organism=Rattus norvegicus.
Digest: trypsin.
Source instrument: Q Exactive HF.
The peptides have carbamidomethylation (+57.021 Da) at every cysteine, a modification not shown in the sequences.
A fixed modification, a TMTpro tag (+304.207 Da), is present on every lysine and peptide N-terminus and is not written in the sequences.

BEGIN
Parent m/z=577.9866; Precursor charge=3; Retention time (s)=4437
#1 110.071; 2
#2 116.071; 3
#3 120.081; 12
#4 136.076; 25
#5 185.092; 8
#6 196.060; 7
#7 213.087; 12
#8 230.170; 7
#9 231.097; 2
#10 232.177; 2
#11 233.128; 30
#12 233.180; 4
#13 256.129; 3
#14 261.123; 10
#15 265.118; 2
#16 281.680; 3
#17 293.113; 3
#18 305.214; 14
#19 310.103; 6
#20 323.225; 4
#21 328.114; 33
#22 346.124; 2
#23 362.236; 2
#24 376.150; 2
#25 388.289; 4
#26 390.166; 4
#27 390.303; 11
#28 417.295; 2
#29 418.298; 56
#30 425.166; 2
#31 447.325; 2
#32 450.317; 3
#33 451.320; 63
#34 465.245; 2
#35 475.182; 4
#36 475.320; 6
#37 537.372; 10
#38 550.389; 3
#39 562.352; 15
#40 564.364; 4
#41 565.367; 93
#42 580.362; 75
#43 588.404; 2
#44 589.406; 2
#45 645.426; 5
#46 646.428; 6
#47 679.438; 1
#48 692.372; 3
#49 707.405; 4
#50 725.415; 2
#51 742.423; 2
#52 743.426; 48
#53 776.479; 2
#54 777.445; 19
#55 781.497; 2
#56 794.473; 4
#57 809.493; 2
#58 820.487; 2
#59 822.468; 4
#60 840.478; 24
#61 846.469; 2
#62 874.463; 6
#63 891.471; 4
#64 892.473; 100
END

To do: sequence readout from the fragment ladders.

With m/z 577.9866 and charge 3+, the precursor has a neutral mass of 1730.938 Da.

From a start of water plus a proton (19.018), the y ions read from the C-terminal end:
y1 451.320: +432.302 = K(+304.21)
y2 580.362: +129.042 = E
y3 743.426: +163.064 = Y
y4 840.478: +97.052 = P
End of the y ladder to MH+: 891.47 = a gap, left open

Stepping through the b ions from the N-terminus, beginning from a proton (1.007):
b1 418.298: +417.291 = L/I with the terminal +304.21
b2 565.367: +147.069 = F
b4 777.445: +212.078 = maybe D + P; order not shown
b5 892.473: +115.028 = D

Partial sequence: LF<gap 212.078>DPYEK. Any L could be I.

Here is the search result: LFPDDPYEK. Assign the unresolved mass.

- PD: calculated 212.080, observed 212.078
Its calculated mass is 1730.938 Da, and the precursor gives 1730.938.

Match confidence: 0.99
Annotation: 451.32 y1, 580.36 y2, 743.43 y3, 840.48 y4, 418.30 b1, 565.37 b2, 777.45 b4, 892.47 b5, 562.35 y2-H2O, 281.68 y2-H2O²⁺, 725.42 y3-H2O, 822.47 y4-H2O, 874.46 b5-H2O, 390.30 a1, 537.37 a2, 185.09 int PD-CO, 213.09 int PD, 233.13 int PY-CO, 261.12 int PY, 265.12 int YE-CO, 293.11 int YE, 328.11 int PDD, 376.15 int DPY, 390.17 int PYE, 425.17 int PDDP, 475.18 int FPDD, 120.08 immonium F, 136.08 immonium Y, 305.21 whole tag